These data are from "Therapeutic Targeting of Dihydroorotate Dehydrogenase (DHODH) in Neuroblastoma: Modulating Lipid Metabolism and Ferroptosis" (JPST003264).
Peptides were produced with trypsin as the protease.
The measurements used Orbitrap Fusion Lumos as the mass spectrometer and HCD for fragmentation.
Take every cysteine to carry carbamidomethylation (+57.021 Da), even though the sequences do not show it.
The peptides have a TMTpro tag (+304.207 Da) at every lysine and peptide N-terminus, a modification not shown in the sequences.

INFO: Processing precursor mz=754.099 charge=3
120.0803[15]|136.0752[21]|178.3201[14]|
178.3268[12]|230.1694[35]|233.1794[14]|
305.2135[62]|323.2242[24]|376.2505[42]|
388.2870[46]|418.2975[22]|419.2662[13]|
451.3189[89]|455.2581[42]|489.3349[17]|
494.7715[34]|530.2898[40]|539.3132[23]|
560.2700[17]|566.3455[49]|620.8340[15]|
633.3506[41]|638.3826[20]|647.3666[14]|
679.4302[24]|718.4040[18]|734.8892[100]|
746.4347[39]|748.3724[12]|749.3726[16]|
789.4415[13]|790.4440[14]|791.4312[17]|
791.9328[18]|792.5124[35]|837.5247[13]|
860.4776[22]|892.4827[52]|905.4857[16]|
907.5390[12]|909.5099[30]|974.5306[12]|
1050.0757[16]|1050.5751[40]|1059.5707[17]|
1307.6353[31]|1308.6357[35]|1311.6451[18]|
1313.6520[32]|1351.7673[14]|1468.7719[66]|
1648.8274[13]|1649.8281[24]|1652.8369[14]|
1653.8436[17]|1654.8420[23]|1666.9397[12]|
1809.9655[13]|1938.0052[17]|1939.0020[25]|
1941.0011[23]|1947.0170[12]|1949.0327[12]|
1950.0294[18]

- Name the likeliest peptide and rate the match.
  AYVRDPYALDLIDK
Estimated confidence: confident
Alternative assignments: none found

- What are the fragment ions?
  136.08 Imm-Y, 305.21 whole tag, 376.25 b1, 451.32 y1, 455.26 b5^2+, 539.31 b2, 560.27 int(PYALD), 566.35 y2, 620.83 b8^2+, 638.38 b3, 679.43 y3, 734.89 b10^2+, 791.43 b11^2+, 791.93 b11^2+ isotope, 792.51 y4, 892.48 b5-NH3, 905.49 b13^2+, 907.54 y5, 909.51 b5, 1351.77 y9, 1468.77 b10, 1809.97 b13

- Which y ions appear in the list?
  y1, y2, y3, y4, y5 and y9.

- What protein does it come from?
  Cyclin-dependent kinase 9 (CDK9, P50750), residues 281 to 294.

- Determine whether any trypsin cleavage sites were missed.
  Missed sites: 1, after R4.

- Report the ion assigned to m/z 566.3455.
  The ion observed at m/z 566.3455 is y2. It represents the last 2 residues (DK), charge 1+.